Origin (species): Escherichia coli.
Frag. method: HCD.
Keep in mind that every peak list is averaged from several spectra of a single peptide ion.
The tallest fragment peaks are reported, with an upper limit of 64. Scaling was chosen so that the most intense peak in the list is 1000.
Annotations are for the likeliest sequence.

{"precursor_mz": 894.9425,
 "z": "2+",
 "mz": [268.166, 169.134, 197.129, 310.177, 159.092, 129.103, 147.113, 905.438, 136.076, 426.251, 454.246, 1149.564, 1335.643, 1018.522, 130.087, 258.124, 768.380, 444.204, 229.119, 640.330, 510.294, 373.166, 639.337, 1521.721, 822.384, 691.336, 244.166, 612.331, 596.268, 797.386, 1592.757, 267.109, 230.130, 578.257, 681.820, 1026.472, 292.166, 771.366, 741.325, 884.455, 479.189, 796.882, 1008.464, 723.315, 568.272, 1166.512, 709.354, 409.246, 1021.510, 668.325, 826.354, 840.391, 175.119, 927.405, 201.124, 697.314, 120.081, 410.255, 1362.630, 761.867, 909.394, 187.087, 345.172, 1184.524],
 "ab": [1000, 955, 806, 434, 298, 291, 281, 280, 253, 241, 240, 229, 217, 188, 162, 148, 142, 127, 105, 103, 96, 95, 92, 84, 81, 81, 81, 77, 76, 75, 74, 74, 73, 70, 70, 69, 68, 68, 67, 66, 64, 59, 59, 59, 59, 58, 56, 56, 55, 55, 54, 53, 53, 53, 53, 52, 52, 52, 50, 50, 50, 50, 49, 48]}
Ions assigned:
mz,ion
147.113,y1 +K
310.177,y2 +Y
409.246,y3 +V
510.294,y4 +T
639.337,y5 +E
768.380,y6 +E
905.438,y7 +H
1018.522,y8 +L
1149.564,y9 +M
1335.643,y10 +W
668.325,y10++
1521.721,y11 +W
1592.757,y12 +A
796.882,y12++
197.129,b2 +PV
268.166,b3 +A
454.246,b4 +W
640.330,b5 +W
771.366,b6 +M
884.455,b7 +L
1021.510,b8 +H
129.103,y1-H2O
130.087,y1-NH3
292.166,y2-H2O
1362.630,b11-H2O
681.820,b11-H2O++
169.134,a2
426.251,a4
612.331,a5
201.124,int. TV
230.130,int. AW-CO
258.124,int. AW
267.109,int. HE
345.172,int. WW-CO
373.166,int. WW
444.204,int. AWW
568.272,int. WMLH
136.076,imm(Y)
159.092,imm(W)
797.386,y12++ isotope
Suggested sequence: PVAWWMLHEETVYK
Probability: 99%
Modifications: none
Molecular formula: C86H121N19O21S
Intensity explained: 84%
Protein match: Acid stress chaperone HdeB (hdeB, P0AET2)
Protein's organism: Escherichia coli